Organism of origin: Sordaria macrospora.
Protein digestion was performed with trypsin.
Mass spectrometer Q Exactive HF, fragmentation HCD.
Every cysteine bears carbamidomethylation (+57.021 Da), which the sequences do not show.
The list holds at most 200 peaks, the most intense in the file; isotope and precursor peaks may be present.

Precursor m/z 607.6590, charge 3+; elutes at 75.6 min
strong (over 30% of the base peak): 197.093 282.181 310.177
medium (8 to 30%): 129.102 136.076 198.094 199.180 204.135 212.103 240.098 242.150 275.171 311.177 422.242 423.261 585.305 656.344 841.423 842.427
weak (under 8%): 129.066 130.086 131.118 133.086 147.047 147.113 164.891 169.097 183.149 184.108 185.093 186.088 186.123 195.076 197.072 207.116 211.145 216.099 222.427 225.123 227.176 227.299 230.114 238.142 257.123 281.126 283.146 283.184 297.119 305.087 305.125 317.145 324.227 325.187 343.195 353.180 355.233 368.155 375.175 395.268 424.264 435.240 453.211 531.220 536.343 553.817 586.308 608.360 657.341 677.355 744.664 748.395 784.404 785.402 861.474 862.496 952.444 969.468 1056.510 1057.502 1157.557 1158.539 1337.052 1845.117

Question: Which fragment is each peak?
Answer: 147.113 = y1, 204.135 = y2, 275.171 = y3, 422.242 = y4, 585.305 = y5, 656.344 = y6, 784.404 = y8, 841.423 = y9, 969.468 = y10, 1056.510 = y11, 1157.557 = y12, 861.474 = y17 2+, 197.093 = b2, 310.177 = b3, 423.261 = b4, 536.343 = b5, 129.102 = y1-H2O, 130.086 = y1-NH3, 186.123 = y2-H2O, 952.444 = y10-NH3, 169.097 = a2, 282.181 = a3, 395.268 = a4, 129.066 = internal-GA, 183.149 = internal-PI-CO, 186.088 = internal-QG, 199.180 = internal-II-CO, 211.145 = internal-PI, 212.103 = internal-QT-H2O, 216.099 = internal-SQ, 227.176 = internal-II, 230.114 = internal-QT, 242.150 = internal-LQ, 257.123 = internal-GGAA, 317.145 = internal-QTS, 324.227 = internal-PII, 325.187 = internal-LQT-H2O, 343.195 = internal-LQT, 355.233 = internal-ILQ, 453.211 = internal-AAYF, 136.076 = Imm-Y, 198.094 = b2 isotope, 283.184 = a3 isotope, 311.177 = b3 isotope, 424.264 = b4 isotope, 586.308 = y5 isotope, 785.402 = y8 isotope, 842.427 = y9 isotope

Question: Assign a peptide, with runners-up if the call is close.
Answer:
1) [+27.9949]-APIILQTSQGGAAYFAGK (confidence 85%)

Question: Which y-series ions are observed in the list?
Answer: y1, y2, y3, y4, y5, y6, y8, y9, y10, y11, y12 and y17.

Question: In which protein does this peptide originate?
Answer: Fructose-bisphosphate aldolase (SMACR_08213, A0A8S8ZDL3), residues 56 to 73.